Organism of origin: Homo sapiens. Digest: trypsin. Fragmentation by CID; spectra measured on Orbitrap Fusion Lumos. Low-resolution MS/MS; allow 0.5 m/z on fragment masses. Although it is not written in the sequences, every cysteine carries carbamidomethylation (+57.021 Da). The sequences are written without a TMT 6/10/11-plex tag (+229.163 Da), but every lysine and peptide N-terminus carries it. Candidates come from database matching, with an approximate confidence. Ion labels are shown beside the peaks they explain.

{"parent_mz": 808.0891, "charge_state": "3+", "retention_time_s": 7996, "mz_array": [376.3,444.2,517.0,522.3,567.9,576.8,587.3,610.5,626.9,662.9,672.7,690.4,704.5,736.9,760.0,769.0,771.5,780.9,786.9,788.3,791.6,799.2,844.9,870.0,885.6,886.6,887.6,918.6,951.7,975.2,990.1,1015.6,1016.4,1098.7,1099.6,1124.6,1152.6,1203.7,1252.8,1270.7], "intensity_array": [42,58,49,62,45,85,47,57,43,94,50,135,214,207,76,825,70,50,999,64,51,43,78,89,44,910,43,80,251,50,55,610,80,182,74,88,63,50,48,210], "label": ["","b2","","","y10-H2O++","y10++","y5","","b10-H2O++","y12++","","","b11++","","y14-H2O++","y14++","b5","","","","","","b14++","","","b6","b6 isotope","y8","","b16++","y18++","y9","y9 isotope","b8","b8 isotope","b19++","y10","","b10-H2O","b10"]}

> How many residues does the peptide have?
Its length is 20 residues.

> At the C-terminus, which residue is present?
Arginine [R].

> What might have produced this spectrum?
VDLTLDPDTAHPALM[Oxidation]LSPDR (0.99)